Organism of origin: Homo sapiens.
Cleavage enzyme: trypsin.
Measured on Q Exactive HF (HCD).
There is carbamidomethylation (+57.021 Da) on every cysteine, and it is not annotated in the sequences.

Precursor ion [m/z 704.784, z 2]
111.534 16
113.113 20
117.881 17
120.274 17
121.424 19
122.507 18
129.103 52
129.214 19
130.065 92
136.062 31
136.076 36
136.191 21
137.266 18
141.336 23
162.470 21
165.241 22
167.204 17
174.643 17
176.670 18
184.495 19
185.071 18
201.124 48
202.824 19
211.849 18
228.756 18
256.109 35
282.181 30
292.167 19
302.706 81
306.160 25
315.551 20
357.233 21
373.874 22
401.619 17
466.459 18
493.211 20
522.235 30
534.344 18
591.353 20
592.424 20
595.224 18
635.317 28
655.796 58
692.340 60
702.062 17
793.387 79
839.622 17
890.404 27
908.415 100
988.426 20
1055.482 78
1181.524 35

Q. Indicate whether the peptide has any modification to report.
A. Yes, it carries phosphorylation on S1.

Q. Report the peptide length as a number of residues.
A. Residue count: 11.

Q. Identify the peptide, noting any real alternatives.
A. S[Phospho]WFDTGLSEMR
Estimated probability: 99%
Other contenders: none

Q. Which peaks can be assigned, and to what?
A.
| m/z | ion |
|---|---|
| 306.160 | y2 +MR |
| 522.235 | y4 +SE |
| 635.317 | y5 +L |
| 692.340 | y6 +G |
| 793.387 | y7 +T |
| 908.415 | y8 +D |
| 1055.482 | y9 +F |
| 890.404 | y8-H2O |
| 256.109 | b2-H3PO4 |
| 655.796 | precursor-H3PO4^2 |

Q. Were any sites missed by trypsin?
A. It has none.

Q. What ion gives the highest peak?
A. m/z 908.415 is due to y8, that is, the last 8 residues (DTGLSEMR), charge 1+.